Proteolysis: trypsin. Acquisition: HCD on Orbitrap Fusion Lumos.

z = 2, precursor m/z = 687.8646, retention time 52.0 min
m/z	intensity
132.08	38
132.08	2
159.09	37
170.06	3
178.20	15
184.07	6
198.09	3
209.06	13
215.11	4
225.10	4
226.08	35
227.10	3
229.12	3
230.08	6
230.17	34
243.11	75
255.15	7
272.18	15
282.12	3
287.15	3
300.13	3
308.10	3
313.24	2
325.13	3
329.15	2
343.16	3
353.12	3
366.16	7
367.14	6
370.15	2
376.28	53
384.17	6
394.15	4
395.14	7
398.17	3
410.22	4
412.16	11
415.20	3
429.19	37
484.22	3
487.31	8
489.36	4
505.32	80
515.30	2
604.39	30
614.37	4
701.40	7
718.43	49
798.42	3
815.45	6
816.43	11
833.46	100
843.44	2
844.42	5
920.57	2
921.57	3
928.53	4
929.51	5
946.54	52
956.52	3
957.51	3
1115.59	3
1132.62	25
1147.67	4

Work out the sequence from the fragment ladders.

Precursor neutral mass is 1373.715 Da (m/z 687.8646, charge state 2+).

The y series is read from the C-terminus and starts from water plus a proton (19.018):
y1 376.28: +357.26 = K(+229.16)
y2 505.32: +129.04 = E
y3 604.39: +99.07 = V
y4 718.43: +114.04 = N
y5 833.46: +115.03 = D
y6 946.54: +113.08 = L/I
y7 1132.62: +186.08 = W
Remainder from the last y ion to MH+: 242.10 = a mass that would fit N + Q

Reading from the N-terminal end, the b series starts at a proton (1.007):
b2 243.11: +242.10 = a mass that would fit N + Q
b3 429.19: +186.08 = W

Result: [242.10 Da]WLDNVEK[TMT6plex], incomplete where a mass is shown. I and L are not distinguished.

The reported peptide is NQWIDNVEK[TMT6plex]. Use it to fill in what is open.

242.10 = NQ (calculated 242.102)
The peptide's calculated mass is 1373.714 Da.

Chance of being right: 0.99
Peak annotations: 376.28 = y1, 505.32 = y2, 604.39 = y3, 718.43 = y4, 833.46 = y5, 946.54 = y6, 1132.62 = y7, 243.11 = b2, 429.19 = b3, 487.31 = y2-H2O, 701.40 = y4-NH3, 815.45 = y5-H2O, 816.43 = y5-NH3, 928.53 = y6-H2O, 929.51 = y6-NH3, 1115.59 = y7-NH3, 225.10 = b2-H2O, 226.08 = b2-NH3, 412.16 = b3-NH3, 215.11 = a2, 229.12 = int ID, 230.08 = int DN, 329.15 = int DNV, 343.16 = int IDN, 415.20 = int WID, 159.09 = Imm-W, 230.17 = cleaved tag